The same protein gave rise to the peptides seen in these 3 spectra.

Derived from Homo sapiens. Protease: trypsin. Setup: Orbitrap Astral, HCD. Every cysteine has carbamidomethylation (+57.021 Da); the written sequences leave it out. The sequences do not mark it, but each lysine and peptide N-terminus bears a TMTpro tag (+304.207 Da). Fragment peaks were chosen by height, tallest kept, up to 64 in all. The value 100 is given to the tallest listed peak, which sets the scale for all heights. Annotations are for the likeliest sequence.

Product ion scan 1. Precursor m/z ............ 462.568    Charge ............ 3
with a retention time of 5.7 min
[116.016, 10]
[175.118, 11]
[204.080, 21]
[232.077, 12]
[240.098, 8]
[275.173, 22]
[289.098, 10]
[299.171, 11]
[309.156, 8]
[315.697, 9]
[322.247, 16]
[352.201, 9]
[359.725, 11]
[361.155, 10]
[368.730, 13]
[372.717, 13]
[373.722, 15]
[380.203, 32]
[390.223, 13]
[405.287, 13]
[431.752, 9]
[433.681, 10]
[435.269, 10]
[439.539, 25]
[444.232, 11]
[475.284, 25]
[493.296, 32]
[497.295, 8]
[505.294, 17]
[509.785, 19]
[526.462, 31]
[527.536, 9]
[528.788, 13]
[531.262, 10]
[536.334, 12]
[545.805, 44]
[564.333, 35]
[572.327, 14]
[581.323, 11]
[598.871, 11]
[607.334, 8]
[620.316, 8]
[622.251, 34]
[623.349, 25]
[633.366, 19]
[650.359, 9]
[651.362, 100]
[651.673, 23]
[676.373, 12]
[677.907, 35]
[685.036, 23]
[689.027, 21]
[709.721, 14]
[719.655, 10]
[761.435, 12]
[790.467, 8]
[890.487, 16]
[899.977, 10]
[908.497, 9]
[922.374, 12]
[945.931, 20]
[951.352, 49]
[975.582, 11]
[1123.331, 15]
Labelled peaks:
361.155  int(SLC)
475.284  b2-H2O
493.296  b2
536.334  a3
564.333  b3
622.251  y6
651.362  b4
890.487  b7-H2O
908.497  b7
Top candidate: TSASIGSLCAD - 0.98

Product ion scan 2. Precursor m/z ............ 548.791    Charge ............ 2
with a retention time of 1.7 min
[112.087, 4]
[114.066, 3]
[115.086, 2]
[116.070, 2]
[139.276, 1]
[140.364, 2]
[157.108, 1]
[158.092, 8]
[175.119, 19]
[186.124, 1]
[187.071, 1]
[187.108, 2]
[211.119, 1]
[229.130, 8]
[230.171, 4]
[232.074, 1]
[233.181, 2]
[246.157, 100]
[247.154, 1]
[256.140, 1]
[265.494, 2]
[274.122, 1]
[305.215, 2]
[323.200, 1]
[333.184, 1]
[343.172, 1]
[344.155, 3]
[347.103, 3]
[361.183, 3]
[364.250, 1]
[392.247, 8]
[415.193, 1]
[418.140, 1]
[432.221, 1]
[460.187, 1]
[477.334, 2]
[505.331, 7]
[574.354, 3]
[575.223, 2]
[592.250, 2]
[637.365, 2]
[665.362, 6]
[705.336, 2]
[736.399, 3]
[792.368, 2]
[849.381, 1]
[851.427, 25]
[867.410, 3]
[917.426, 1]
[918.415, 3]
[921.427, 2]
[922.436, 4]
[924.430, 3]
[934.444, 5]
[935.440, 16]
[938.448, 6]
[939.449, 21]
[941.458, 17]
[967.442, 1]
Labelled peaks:
112.087  imm(R-NH3)
157.108  y1-H2O
158.092  y1-NH3
175.119  y1
187.071  int(AD)
229.130  y2-NH3
232.074  int(CA)
246.157  y2
274.122  int(LC)
305.215  whole tag
343.172  y3-H2O
344.155  y3-NH3
347.103  int(CAD)
361.183  y3
364.250  a1
392.247  b1
415.193  y4-NH3
418.140  int(CADA)
432.221  y4
460.187  int(LCAD)
477.334  a2
505.331  b2
575.223  y5-NH3
592.250  y5
637.365  a3
665.362  b3
705.336  y6
736.399  b4
851.427  b5
Top candidate: SLCADAR - 0.99

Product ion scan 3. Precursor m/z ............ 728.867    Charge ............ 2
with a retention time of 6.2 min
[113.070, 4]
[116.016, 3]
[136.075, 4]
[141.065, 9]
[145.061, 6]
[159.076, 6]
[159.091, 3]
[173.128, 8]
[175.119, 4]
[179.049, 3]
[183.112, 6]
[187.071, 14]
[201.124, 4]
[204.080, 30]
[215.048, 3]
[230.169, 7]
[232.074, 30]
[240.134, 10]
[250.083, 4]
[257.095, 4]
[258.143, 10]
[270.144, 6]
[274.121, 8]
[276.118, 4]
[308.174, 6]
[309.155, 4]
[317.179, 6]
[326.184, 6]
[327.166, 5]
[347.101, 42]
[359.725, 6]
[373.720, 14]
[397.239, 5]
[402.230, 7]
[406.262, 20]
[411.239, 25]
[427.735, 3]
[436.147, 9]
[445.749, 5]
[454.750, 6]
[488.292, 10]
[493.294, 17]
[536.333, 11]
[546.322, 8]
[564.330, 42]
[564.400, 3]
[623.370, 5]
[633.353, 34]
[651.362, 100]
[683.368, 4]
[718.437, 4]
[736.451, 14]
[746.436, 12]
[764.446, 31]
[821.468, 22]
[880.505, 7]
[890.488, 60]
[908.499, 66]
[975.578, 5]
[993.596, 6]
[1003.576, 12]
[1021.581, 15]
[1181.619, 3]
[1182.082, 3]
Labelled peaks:
141.065  int(SA-H2O)
145.061  int(GS)
159.076  int(SA)
173.128  int(SI-CO)
183.112  int(SI-H2O)
187.071  y2-H2O
201.124  int(SI)
204.080  int(CA-CO)
232.074  int(CA)
240.134  int(SIG-H2O)
258.143  int(SIG)
274.121  int(LC)
276.118  y3
347.101  int(CAD)
406.262  b1
436.147  y4
493.294  b2
536.333  a3
546.322  b3-H2O
564.330  b3
623.370  a4
633.353  b4-H2O
651.362  b4
736.451  a5
746.436  b5-H2O
764.446  b5
821.468  b6
880.505  a7
890.488  b7-H2O
908.499  b7
1003.576  b8-H2O
1021.581  b8
1181.619  b9
Top candidate: TSASIGSLCADA - 0.99

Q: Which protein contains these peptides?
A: Myelin proteolipid protein (PLP1, P60201).

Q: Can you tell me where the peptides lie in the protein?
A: TSASIGSLCAD (193-203), TSASIGSLCADA (193-204), SLCADAR (199-205).

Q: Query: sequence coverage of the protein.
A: 13 of the 277 residues, or 5%.